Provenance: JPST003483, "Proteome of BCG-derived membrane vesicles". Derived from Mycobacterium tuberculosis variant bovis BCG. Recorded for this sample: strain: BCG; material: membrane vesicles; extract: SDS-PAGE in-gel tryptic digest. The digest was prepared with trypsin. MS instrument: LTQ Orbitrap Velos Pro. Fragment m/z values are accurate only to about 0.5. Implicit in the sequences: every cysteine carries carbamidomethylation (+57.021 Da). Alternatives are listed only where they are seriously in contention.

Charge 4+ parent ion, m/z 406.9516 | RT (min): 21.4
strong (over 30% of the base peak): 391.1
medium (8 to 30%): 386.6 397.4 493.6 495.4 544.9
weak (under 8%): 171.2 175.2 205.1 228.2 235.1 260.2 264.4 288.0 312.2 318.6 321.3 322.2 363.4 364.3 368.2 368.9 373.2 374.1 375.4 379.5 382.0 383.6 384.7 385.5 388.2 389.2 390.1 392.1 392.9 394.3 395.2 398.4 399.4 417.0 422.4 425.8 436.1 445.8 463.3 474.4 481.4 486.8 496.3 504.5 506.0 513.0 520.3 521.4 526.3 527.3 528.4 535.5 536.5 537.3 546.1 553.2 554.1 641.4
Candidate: M[Oxidation]GDGERIDVVQPHR - very strong
Modifications: oxidation on M1; Chemical formula: C66H109N23O23S; Monoisotopic mass: 1623.7787 Da; Explained intensity: 44%; Cleavages seen: 4 of 13; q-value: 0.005; Observed mass: 1623.777 Da; Stretches of unproven order: G2-V9, Q11-H13
Peak identities: 175.2 [y1], 391.1 [y3-H2O], 392.1 [y3-H2O isotope], 493.6 [y13 3+], 495.4 [b9 2+], 537.3 [y4], 544.9 [b10 2+]